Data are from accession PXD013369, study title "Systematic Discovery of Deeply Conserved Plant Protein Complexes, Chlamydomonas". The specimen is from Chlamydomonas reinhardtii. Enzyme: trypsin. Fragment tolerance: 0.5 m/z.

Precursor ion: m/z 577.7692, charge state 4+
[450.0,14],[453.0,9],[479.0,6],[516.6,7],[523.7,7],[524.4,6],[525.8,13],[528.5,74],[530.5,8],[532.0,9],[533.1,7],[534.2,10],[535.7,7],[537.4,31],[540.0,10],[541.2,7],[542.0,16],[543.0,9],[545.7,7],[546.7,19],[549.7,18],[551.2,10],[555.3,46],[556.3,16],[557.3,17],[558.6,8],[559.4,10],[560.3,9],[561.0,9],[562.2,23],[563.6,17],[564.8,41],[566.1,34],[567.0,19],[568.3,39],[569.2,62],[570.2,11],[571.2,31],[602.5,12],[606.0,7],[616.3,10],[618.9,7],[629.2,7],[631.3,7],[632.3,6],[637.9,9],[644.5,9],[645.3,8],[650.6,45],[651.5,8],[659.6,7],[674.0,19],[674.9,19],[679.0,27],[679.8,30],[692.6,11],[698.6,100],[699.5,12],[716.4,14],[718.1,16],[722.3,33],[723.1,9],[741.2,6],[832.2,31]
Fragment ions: y15 2+ 718.1 | y17 2+ +PM 832.2 | y17 3+ 555.3 | y21 3+ 650.6 | y23 3+ +GS 698.6 | y6-H2O 569.2 | y6-H2O M+1 570.2
Candidate peptides:
1. SGAGSGSAAPMSPAGHHSSSAAAAQR [85%]
Mods: none
Formula: C91H146N34O35S
Share of listed intensity explained: 27%
Backbone bonds with an ion: 4 of 25
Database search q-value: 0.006
From protein: RRM domain-containing protein (CHLRE_02g095101v5, A0A2K3E1R0)
Residues: 1185-1210
Neutral mass: 2307.048 Da
Stretches of unproven order: S1-A3, G4-S5, G6-A9, P10-M11, S12-R26